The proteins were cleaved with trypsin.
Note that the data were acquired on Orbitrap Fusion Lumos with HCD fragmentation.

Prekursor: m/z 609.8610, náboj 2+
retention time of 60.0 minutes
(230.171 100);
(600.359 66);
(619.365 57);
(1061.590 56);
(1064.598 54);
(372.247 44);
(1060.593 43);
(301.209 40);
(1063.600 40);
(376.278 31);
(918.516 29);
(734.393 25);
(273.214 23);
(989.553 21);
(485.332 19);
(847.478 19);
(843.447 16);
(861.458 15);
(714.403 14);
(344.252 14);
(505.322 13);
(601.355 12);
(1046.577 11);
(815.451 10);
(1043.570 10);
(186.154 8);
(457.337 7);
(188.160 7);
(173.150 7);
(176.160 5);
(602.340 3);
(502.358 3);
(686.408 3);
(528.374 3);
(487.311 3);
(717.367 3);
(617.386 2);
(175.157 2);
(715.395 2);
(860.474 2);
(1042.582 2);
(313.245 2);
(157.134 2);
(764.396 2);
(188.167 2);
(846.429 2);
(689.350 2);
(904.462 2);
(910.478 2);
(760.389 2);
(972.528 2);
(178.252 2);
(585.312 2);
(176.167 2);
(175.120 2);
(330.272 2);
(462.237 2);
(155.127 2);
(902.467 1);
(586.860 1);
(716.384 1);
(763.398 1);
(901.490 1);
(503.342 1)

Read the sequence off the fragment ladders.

The neutral mass calculated from the precursor m/z 609.8610 and charge 2+ is 1217.707 Da.

y series | from C-terminus | start H2O + H+ (19.018):
y1 376.278: +357.260 = K(+229.16)
y2 505.322: +129.044 = E
y3 619.365: +114.043 = N
y4 734.393: +115.028 = D
y5 847.478: +113.085 = L/I
y6 918.516: +71.038 = A
Delta mass, final y ion to intact peptide (MH+): 300.20 = A with the terminal +229.16

Reading from the N-terminal end, the b series starts at a proton (1.007):
b1 301.209: +300.202 = A with the terminal +229.16
b2 372.247: +71.038 = A
b3 485.332: +113.085 = L/I
b4 600.359: +115.027 = D
b5 714.403: +114.044 = N
b6 843.447: +129.044 = E
Delta mass, final b ion to full peptide (MH+ minus water): 357.26 = K(+229.16)

[+229.1629]-AALDNEK[+229.1629], calculated mass 1217.702 Da, is the peptide that was matched. Note that the steps do not separate L from I.

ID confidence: almost certain
Fragment ions:
intact tag: 230.171
a1: 273.214
b1: 301.209
a2: 344.252
b2: 372.247
y1: 376.278
a3: 457.337
b3: 485.332
y2-H2O: 487.311
y2: 505.322
b4: 600.359
precursor-NH3++: 601.355
y3-NH3: 602.340
y3: 619.365
a5: 686.408
b5: 714.403
y4-H2O: 716.384
y4-NH3: 717.367
y4: 734.393
a6: 815.451
b6: 843.447
y5: 847.478
y6-NH3: 901.490
y6: 918.516